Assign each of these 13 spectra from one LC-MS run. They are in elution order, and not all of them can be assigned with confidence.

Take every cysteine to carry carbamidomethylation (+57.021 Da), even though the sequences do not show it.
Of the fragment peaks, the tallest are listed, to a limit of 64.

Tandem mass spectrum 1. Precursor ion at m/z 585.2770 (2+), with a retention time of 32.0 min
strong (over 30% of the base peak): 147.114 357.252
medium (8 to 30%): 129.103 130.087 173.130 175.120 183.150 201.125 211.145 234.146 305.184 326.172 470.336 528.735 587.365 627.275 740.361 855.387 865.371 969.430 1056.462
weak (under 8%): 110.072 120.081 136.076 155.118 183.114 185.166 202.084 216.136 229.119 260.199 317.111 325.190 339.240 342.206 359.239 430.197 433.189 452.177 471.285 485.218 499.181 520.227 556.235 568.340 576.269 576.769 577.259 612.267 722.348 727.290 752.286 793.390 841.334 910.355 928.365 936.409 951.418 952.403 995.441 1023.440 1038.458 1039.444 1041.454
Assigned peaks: 147.114 (y1), 234.146 (y2), 305.184 (y3), 556.235 (y5), 627.275 (y6), 740.361 (y7), 855.387 (y8), 969.430 (y9), 485.218 (y9^2+), 1056.462 (y10), 528.735 (y10^2+), 201.125 (b2), 430.197 (b4), 865.371 (b8), 936.409 (b9), 1023.440 (b10), 129.103 (y1-H2O), 130.087 (y1-NH3), 216.136 (y2-H2O), 722.348 (y7-H2O), 951.418 (y9-H2O), 952.403 (y9-NH3), 1038.458 (y10-H2O), 1039.444 (y10-NH3), 183.114 (b2-H2O), 173.130 (a2), 995.441 (a10), 576.269 (precursor-H2O^2+), 576.769 (precursor-NH3^2+), 202.084 (internal SN), 229.119 (internal DL), 317.111 (internal SND)
Match: LSNDLANDASK and a sodium ion in place of a proton (+21.982 Da), position not fixed by the fragments (prob. 0.90)
Neutral mass: 1168.539 Da

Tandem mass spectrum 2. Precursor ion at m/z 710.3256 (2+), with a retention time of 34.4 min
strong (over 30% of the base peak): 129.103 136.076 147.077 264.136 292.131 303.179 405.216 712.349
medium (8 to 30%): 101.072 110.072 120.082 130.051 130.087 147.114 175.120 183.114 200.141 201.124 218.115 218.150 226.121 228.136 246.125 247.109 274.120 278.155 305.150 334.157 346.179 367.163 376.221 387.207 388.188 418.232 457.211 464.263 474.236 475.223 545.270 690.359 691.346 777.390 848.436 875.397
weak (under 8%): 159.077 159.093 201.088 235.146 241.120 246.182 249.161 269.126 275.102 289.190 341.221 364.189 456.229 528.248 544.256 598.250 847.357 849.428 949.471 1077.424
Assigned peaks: 147.114 (y1), 278.155 (y2), 875.397 (y7), 544.256 (b4), 129.103 (y1-H2O), 130.087 (y1-NH3), 226.121 (b2-NH3), 101.072 (Imm-Q), 159.093 (Imm-W)
Match: KNWDPQQEDMK as its M+1 isotope (prob. 0.35)
Neutral mass: 1418.637 Da (M+1 peak)

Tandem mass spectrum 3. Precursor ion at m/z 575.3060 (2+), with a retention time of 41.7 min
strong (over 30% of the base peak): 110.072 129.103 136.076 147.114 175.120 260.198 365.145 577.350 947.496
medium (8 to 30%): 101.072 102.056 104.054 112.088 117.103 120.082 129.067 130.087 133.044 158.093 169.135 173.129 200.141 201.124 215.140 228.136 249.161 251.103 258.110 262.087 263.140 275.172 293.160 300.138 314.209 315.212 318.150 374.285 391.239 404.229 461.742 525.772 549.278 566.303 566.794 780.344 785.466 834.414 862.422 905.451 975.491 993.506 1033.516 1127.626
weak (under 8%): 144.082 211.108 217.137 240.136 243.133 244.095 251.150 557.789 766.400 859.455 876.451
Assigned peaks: 175.120 (y1), 785.466 (y6), 461.742 (y7^2+), 525.772 (y8^2+), 228.136 (b2), 365.145 (b3), 975.491 (b8), 158.093 (y1-NH3), 905.451 (y7-NH3), 1033.516 (y8-NH3), 211.108 (b2-NH3), 200.141 (a2), 947.496 (a8), 566.303 (precursor-H2O^2+), 566.794 (precursor-NH3^2+), 101.072 (Imm-Q), 112.088 (Imm-R-NH3)
Match: VQDQIQQLR and a sodium ion in place of a proton (+21.982 Da), position not fixed by the fragments (prob. 0.90)
Taxon: Candida albicans | Neutral mass: 1148.597 Da

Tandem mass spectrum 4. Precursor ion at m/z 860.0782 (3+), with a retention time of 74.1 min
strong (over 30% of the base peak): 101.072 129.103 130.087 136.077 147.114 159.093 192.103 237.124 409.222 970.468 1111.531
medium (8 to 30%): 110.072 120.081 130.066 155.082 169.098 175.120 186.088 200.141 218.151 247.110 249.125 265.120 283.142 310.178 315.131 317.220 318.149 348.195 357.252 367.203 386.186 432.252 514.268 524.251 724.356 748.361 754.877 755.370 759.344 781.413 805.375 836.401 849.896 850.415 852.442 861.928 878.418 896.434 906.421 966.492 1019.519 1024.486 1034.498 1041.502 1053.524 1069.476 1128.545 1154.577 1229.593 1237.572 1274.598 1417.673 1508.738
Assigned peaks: 147.114 (y1), 218.151 (y2), 317.220 (y3), 432.252 (y4), 724.356 (y6), 852.442 (y7), 966.492 (y8), 1053.524 (y9), 1154.577 (y10), 1508.738 (y13), 754.877 (y13^2+), 836.401 (y14^2+), 265.120 (b2), 759.344 (b7), 906.421 (b8), 1069.476 (b9), 1237.572 (b11), 129.103 (y1-H2O), 130.087 (y1-NH3), 200.141 (y2-H2O), 247.110 (b2-H2O), 318.149 (b3-H2O), 237.124 (a2), 878.418 (a8), 169.098 (internal PA), 186.088 (internal GQ), 386.186 (internal THF), 101.072 (Imm-Q), 110.072 (Imm-H), 120.081 (Imm-F), 136.077 (Imm-Y), 159.093 (Imm-W)
Match: YTAGQTHFYPAWTSNKYEDVAK as its M+1 isotope (prob. 0.99)
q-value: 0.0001 | Taxon: Candida albicans | Neutral mass: 2577.213 Da (M+1 peak) | Residues whose order the peaks leave open: Y1-T2, A3-H7, P10-A11, Y17-E18

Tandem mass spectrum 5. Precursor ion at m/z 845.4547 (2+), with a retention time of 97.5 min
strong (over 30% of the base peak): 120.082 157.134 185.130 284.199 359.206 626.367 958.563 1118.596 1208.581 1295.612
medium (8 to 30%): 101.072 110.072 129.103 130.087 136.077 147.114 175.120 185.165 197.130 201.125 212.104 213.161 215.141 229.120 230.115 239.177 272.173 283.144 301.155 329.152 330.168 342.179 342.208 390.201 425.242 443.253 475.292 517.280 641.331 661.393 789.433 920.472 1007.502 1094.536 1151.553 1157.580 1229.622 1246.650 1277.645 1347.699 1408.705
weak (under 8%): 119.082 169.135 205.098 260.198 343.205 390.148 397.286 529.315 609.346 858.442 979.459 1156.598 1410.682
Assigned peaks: 147.114 (y1), 260.198 (y2), 475.292 (y4), 661.393 (y6), 958.563 (y9), 1118.596 (y10), 1246.650 (y11), 1347.699 (y12), 229.120 (b2), 342.208 (b3), 443.253 (b4), 129.103 (y1-H2O), 130.087 (y1-NH3), 1229.622 (y11-NH3), 425.242 (b4-H2O), 201.125 (a2), 283.144 (internal SVN-H2O), 301.155 (internal SVN), 330.168 (internal DIT), 390.148 (internal TQC), 101.072 (Imm-Q)
Match: LDITQCPSLSVNTLK as its M+1 isotope (prob. 0.99)
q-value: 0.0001 | Taxon: Candida albicans | Neutral mass: 1688.895 Da (M+1 peak) | Residues whose order the peaks leave open: L1-D2, P7-L9, S10-V11, N12-T13

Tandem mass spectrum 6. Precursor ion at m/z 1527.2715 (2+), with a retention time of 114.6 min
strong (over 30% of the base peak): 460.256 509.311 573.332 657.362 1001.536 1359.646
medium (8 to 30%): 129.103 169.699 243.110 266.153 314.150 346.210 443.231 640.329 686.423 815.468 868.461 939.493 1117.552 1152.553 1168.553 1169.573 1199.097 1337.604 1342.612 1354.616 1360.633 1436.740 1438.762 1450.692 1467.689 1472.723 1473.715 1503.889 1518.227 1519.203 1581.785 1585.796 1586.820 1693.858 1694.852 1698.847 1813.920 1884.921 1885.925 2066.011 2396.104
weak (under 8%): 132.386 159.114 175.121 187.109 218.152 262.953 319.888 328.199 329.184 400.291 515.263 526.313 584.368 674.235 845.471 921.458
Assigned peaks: 218.152 (y2), 346.210 (y3), 460.256 (y4), 573.332 (y5), 686.423 (y6), 815.468 (y7), 1001.536 (y9), 1359.646 (y12), 1472.723 (y13), 1585.796 (y14), 1813.920 (y16), 1884.921 (y17), 657.362 (b6), 868.461 (b8), 939.493 (b9), 1168.553 (b11), 1354.616 (b13), 1467.689 (b14), 1693.858 (b16), 129.103 (y1-H2O), 328.199 (y3-H2O), 329.184 (y3-NH3), 443.231 (y4-NH3), 1342.612 (y12-NH3), 640.329 (b6-NH3), 1337.604 (b13-NH3), 1450.692 (b14-NH3), 1518.227 (precursor-NH3^2+), 159.114 (internal SV-CO), 187.109 (internal SV), 243.110 (internal NQ), 314.150 (internal NQA), 1473.715 (y13 isotope), 1694.852 (b16 isotope), 1885.925 (y17 isotope)
Match: KLSVNDPNANDADILINEDGEEIINQAK as its M+1 isotope (prob. 0.98)
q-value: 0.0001 | Taxon: Candida albicans | Neutral mass: 3052.528 Da (M+1 peak) | Residues whose order the peaks leave open: K1-D6, P7-N8, N10-D11, N17-D19, G20-E21, A27-K28

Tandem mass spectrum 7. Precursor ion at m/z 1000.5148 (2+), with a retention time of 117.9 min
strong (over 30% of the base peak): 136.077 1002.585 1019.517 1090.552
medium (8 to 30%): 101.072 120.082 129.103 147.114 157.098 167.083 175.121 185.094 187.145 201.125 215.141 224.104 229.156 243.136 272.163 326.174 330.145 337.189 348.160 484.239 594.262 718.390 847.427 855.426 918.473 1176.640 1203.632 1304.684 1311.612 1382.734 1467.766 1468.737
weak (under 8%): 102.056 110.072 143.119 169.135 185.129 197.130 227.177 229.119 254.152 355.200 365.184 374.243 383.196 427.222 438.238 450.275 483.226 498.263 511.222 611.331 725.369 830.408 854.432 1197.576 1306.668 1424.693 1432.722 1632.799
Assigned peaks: 175.121 (y1), 718.390 (y7), 847.427 (y8), 918.473 (y9), 1019.517 (y10), 1090.552 (y11), 1203.632 (y12), 1304.684 (y13), 1467.766 (y14), 185.129 (b2), 830.408 (y8-NH3), 725.369 (y14-H2O^2+), 330.145 (internal PSY-H2O), 348.160 (internal PSY), 511.222 (internal PSYY), 102.056 (Imm-E), 136.077 (Imm-Y)
Match: ALPSYYTLATAEAASNLSR as its M+1 isotope (prob. 0.98)
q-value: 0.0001 | Taxon: Candida albicans | Neutral mass: 1999.015 Da (M+1 peak) | Residues whose order the peaks leave open: A1-L2, P3-Y5, A13-S18

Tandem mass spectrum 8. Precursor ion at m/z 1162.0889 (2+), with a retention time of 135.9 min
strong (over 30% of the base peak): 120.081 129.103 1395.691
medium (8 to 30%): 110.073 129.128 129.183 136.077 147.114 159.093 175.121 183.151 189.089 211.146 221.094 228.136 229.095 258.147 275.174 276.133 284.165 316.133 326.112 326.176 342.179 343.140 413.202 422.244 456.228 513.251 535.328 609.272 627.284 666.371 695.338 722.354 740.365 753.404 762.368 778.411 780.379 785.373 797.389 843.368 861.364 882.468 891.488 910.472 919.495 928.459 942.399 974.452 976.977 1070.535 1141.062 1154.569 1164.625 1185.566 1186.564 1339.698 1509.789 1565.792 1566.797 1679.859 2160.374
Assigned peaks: 147.114 (y1), 275.174 (y2), 422.244 (y3), 535.328 (y4), 666.371 (y5), 753.404 (y6), 1070.535 (y9), 1185.566 (y10), 1395.691 (y12), 1565.792 (y14), 189.089 (b2), 129.103 (y1-H2O), 258.147 (y2-NH3), 284.165 (b3-H2O), 627.284 (b6-H2O), 740.365 (b7-H2O), 797.389 (b8-H2O), 910.472 (b9-H2O), 326.176 (internal PID), 342.179 (internal INN), 120.081 (Imm-F), 1186.564 (y10 isotope), 1566.797 (y14 isotope)
Match: TSINNN(+0.98)LGLPIDSTESMIFQK (prob. 0.30); TSINN(+0.98)NLGLPIDSTESMIFQK (prob. 0.25); TSINNNLGLPIDSTESMIFQK as its M+1 isotope (prob. 0.25); TSIN(+0.98)NNLGLPIDSTESMIFQK (prob. 0.10)
The extra dalton could be deamidation or an isotope peak.
Taxon: Candida albicans | Neutral mass: 2322.163 Da

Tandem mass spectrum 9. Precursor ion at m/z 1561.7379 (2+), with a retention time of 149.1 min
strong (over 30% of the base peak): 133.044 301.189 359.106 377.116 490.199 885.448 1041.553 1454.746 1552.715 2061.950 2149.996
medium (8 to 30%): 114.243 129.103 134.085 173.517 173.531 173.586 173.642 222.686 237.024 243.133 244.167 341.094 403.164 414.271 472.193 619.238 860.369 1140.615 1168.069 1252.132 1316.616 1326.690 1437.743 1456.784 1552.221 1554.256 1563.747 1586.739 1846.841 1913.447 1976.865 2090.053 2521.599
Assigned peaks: 244.167 (y2), 301.189 (y3), 414.271 (y4), 885.448 (y8), 1041.553 (y9), 1140.615 (y10), 1326.690 (y11), 1454.746 (y12), 2061.950 (y17), 1252.132 (y22^2+), 1316.616 (y23^2+), 377.116 (b3), 490.199 (b4), 619.238 (b5), 860.369 (b8), 129.103 (y1-H2O), 1437.743 (y12-NH3), 359.106 (b3-H2O), 472.193 (b4-H2O), 1552.221 (precursor-H2O^2+), 1552.715 (precursor-NH3^2+), 243.133 (internal LE), 403.164 (internal CLE), 133.044 (Imm-C(cam))
Match: ESCLELGALSSEEFDQWVRPENMIGPK as its M+1 isotope (prob. 0.99)
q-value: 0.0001 | Taxon: Candida albicans | Neutral mass: 3121.461 Da (M+1 peak) | Residues whose order the peaks leave open: E1-C3, L6-A8, L9-S10, S11-D15, P20-M23, P26-K27

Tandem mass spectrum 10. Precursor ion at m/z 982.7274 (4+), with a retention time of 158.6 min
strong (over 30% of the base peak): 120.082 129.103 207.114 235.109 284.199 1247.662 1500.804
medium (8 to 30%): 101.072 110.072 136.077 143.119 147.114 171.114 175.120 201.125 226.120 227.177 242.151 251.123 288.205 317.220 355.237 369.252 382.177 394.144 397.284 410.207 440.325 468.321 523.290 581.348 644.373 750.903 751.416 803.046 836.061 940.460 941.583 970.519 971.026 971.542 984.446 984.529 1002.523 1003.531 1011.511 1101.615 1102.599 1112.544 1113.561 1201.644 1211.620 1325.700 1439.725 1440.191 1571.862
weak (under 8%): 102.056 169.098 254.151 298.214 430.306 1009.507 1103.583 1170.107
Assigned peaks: 147.114 (y1), 317.220 (y3), 430.306 (y4), 941.583 (y9), 970.519 (y17^2+), 1170.107 (y21^2+), 235.109 (b2), 382.177 (b3), 129.103 (y1-H2O), 207.114 (a2), 284.199 (internal IGI), 394.144 (internal FMD), 102.056 (Imm-E), 120.082 (Imm-F), 136.077 (Imm-Y), 971.026 (y17^2+ isotope)
Match: SFFMDFKPTDNEEGNDIYNSIETYKPLDSVIGIK as its M+1 isotope (prob. 0.50); SFFMDFKPTDN(+0.98)EEGNDIYNSIETYKPLDSVIGIK (prob. 0.05)
The extra dalton could be deamidation or an isotope peak.
Neutral mass: 3926.880 Da (M+1 peak)

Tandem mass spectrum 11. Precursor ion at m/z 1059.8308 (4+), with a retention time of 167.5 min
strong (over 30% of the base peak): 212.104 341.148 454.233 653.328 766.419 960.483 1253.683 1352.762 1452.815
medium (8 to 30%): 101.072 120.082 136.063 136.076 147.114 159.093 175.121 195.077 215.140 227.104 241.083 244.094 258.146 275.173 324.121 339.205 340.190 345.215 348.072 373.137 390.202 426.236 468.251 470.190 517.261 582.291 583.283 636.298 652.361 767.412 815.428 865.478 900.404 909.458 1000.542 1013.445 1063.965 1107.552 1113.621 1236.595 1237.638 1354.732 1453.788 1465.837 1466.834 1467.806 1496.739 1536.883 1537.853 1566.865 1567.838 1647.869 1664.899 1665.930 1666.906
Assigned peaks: no assignments
Match: unknown
Neutral mass: 4235.294 Da

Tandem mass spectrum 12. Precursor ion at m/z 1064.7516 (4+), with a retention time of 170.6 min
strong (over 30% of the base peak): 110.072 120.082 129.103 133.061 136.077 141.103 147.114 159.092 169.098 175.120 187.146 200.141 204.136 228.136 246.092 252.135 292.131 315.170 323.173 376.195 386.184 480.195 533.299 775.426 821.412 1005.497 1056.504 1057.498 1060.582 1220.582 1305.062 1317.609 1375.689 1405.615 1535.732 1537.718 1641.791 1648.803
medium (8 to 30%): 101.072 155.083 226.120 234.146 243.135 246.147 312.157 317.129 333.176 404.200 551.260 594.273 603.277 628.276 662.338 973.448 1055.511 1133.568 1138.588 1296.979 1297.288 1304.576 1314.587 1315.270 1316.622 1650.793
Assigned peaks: 147.114 (y1), 204.136 (y2), 1304.576 (y24^2+), 228.136 (b2), 315.170 (b3), 1057.498 (b10), 1220.582 (b11), 129.103 (y1-H2O), 1316.622 (b12-NH3), 200.141 (a2), 101.072 (Imm-Q), 110.072 (Imm-H), 120.082 (Imm-F), 136.077 (Imm-Y)
Match: NISPPSDQFAYLISLGMSEDQAAHFFEHGCNLSDIASGK as its M+2 isotope (prob. 0.55)
Neutral mass: 4254.977 Da (M+2 peak)

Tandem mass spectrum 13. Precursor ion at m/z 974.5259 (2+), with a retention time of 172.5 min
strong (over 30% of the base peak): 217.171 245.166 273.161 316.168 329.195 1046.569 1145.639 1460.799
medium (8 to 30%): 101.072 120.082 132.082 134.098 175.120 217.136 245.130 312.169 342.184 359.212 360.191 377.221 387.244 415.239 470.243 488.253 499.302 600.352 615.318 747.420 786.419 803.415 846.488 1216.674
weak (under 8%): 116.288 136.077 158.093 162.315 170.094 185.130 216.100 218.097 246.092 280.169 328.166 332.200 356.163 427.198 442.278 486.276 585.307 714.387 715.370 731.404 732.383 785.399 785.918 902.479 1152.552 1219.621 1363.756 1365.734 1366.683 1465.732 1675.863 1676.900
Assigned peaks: 175.120 (y1), 731.404 (y7), 1219.621 (y11), 1366.683 (y12), 1465.732 (y13), 185.130 (b2), 158.093 (y1-NH3), 714.387 (y7-NH3), 120.082 (Imm-F)
Match: LAPSIVFMDEIDSLLGAR as its M+1 isotope (prob. 0.50)
Neutral mass: 1947.037 Da (M+1 peak)

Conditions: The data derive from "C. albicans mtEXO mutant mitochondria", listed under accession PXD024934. The sample derives from Candida albicans. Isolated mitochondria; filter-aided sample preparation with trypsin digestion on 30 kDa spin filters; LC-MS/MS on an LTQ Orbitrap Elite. The sample: material: isolated mitochondria; extract: FASP trypsin digest. Peptides were generated by digestion with trypsin. Run on LTQ Orbitrap Elite, fragmented with HCD.